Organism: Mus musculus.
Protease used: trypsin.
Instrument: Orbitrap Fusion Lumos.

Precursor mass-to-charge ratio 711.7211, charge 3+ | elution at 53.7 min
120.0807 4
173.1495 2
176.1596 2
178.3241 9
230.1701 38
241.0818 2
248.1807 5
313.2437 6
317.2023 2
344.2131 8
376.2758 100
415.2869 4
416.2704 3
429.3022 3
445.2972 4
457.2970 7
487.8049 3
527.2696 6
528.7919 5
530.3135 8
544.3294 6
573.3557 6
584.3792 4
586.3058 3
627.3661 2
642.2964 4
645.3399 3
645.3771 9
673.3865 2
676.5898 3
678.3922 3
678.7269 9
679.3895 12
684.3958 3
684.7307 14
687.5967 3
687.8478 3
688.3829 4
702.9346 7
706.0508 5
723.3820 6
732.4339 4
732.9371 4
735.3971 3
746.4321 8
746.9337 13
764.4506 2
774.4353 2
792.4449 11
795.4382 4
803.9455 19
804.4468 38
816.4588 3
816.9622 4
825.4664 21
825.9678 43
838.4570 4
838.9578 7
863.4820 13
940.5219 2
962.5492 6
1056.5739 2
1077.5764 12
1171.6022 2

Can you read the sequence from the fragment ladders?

Precursor at m/z 711.7211 and 3+, hence neutral mass 2132.141 Da.

Reading the y ions from the C-terminus, with water plus a proton (19.018) as the start:
y1 376.2758: +357.2580 = K(+229.16)
y2 527.2696: +150.9938 = C(+47.98)
y3 642.2964: +115.0268 = D
y5 1056.5739: +414.2775 = a gap that could be G + K(+229.16)
y6 1171.6022: +115.0283 = D
From the last y ion up to MH+: 961.55 = a gap of unknown composition

The b ions, taken from the N-terminus, build up from a proton (1.007):
b1 344.2131: +343.2058 = N with the terminal +229.16
b2 457.2970: +113.0839 = L/I
b3 544.3294: +87.0324 = S
b4 645.3771: +101.0477 = T
b5 792.4449: +147.0678 = F
b6 863.4820: +71.0371 = A
b7 962.5492: +99.0672 = V
b8 1077.5764: +115.0272 = D

These singly charged ions give only part of the sequence: (tmt)-NLSTFAVD<414.2775>DC(triox)K(tmt). I and L are not distinguished.

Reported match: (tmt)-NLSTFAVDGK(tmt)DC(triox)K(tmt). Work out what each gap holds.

414.2775 Da is GK(tmt), whose residues add up to 414.279.
The peptide's calculated mass is 2132.139 Da.

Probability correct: 90%
Matched peaks: {"immonium F": 120.0807, "cleaved tag": 230.1701, "b1+": 344.2131, "y1+": 376.2758, "int. GK(tmt)": 415.2869, "a2+": 429.3022, "b2+": 457.2970, "y2+": 527.2696, "y5++": 528.7919, "int. DGK(tmt)": 530.3135, "b3+": 544.3294, "y6++": 586.3058, "b4-H2O+": 627.3661, "y3+": 642.2964, "int. DGK(tmt)D": 645.3399, "b4+": 645.3771, "p-NH3+++": 706.0508, "b10++": 746.4321, "b10++ M+1": 746.9337, "a5+": 764.4506, "b5-H2O+": 774.4353, "b5+": 792.4449, "b11-NH3++": 795.4382, "b11++": 803.9455, "b6+": 863.4820, "b7+": 962.5492, "y5+": 1056.5739, "b8+": 1077.5764, "y6+": 1171.6022}